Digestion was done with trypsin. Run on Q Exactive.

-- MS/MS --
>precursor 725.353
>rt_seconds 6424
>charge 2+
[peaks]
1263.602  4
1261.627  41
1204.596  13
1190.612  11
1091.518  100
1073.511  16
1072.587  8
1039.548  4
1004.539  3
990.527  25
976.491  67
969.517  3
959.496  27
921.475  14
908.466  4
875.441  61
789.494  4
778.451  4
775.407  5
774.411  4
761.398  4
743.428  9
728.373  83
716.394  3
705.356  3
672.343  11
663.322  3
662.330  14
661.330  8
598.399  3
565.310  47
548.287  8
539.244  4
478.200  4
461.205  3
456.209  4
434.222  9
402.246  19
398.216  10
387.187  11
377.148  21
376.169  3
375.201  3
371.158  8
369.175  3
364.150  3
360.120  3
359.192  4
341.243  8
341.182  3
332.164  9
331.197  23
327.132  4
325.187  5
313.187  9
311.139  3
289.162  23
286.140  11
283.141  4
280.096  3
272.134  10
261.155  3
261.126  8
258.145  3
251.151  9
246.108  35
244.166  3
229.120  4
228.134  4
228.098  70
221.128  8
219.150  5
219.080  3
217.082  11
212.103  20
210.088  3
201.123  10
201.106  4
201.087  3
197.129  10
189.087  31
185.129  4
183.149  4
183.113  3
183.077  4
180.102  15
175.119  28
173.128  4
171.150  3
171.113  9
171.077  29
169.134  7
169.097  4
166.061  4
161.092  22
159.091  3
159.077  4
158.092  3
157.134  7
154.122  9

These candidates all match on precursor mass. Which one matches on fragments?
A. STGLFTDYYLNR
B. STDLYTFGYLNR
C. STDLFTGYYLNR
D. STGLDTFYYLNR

Answer: D
How many b and y ions does each candidate match? 11 for A, 6 for B, 7 for C and 13 for D.

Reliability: confident
Assignments: 175.119 (y1); 289.162 (y2); 402.246 (y3); 565.310 (y4); 728.373 (y5); 875.441 (y6); 976.491 (y7); 1091.518 (y8); 1204.596 (y9); 1261.627 (y10); 189.087 (b2); 246.108 (b3); 359.192 (b4); 158.092 (y1-NH3); 272.134 (y2-NH3); 548.287 (y4-NH3); 1073.511 (y8-H2O); 171.077 (b2-H2O); 228.098 (b3-H2O); 341.182 (b4-H2O); 456.209 (b5-H2O); 161.092 (a2); 331.197 (a4); 159.077 (int. TG); 171.113 (int. GL); 201.123 (int. LD-CO); 217.082 (int. DT); 228.134 (int. LN); 229.120 (int. LD); 286.140 (int. GLD); 311.139 (int. FY); 327.132 (int. YY); 364.150 (int. DTF); 387.187 (int. TGLD)